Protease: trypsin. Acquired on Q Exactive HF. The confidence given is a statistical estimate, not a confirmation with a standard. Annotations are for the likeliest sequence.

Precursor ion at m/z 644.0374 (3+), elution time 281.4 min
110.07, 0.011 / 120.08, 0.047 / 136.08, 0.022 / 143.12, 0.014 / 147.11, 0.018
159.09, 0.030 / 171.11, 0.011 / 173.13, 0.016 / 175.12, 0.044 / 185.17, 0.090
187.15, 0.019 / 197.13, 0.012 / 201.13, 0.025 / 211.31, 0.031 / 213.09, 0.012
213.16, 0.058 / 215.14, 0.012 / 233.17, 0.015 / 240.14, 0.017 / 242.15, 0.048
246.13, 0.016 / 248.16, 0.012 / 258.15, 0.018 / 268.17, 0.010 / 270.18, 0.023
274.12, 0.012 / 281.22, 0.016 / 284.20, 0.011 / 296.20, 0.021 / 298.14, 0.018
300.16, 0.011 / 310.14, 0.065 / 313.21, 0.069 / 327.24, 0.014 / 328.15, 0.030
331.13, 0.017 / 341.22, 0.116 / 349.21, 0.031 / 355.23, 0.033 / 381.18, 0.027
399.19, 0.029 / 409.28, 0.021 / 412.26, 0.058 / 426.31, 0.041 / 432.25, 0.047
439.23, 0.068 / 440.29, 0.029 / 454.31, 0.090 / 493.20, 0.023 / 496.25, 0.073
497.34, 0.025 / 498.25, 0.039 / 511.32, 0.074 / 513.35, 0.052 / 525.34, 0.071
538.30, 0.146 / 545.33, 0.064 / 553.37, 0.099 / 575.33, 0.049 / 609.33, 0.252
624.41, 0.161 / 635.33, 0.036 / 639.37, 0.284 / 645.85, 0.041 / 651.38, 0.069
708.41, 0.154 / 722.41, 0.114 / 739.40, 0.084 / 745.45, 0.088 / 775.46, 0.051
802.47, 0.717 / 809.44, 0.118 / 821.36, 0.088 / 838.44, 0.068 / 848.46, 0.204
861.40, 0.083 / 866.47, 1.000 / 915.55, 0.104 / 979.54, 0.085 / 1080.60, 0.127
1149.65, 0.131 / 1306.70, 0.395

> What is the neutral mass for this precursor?
By the relation M = (m/z − 1.00728) × 3, M is 1929.090 Da.

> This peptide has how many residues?
Peptide length = 19 residues.

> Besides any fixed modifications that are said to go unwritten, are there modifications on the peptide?
Yes. Present: oxidation on M16.

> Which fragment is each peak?
m/z 143.12: internal GL-CO
m/z 147.11: y(1)
m/z 171.11: internal GL
m/z 173.13: internal SL-CO
m/z 185.17: a(2)
m/z 187.15: internal TL-CO
m/z 197.13: internal TL-H2O
m/z 201.13: internal SL
m/z 213.16: b(2)
m/z 215.14: internal TL
m/z 240.14: internal LGS-H2O
m/z 242.15: internal LAG
m/z 248.16: y(2)
m/z 258.15: internal LGS
m/z 268.17: internal VAP
m/z 270.18: internal GLV
m/z 284.20: b(3)
m/z 310.14: internal PET-H2O
m/z 328.15: internal PET
m/z 341.22: b(4)
m/z 349.21: y(3)
m/z 355.23: internal LAGL
m/z 399.19: internal APET
m/z 426.31: a(5)
m/z 432.25: y(4)-CH4SO
m/z 454.31: b(5)
m/z 496.25: y(4)
m/z 498.25: internal PETLG
m/z 545.33: y(5)-CH4SO
m/z 553.37: b(6)
m/z 609.33: y(5)
m/z 624.41: b(7)
m/z 722.41: y(6)
m/z 745.45: y(7)-CH4SO
m/z 802.47: y(8)-CH4SO
m/z 809.44: y(7)
m/z 848.46: y(8)-H2O
m/z 866.47: y(8)
m/z 915.55: y(9)-CH4SO
m/z 979.54: y(9)
m/z 1080.60: y(10)
m/z 1306.70: y(12)

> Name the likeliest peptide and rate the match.
VLAGLVAPETLGSLLM(ox)TTK
Confidence in the match: confident, 99%

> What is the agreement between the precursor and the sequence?
Calculated m/z: 644.0358; error: +2.4 ppm.

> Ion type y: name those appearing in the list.
y1, y2, y3, y4, y5, y6, y7, y8, y9, y10 and y12.

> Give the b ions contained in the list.
b2, b3, b4, b5, b6 and b7.

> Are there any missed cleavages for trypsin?
None present.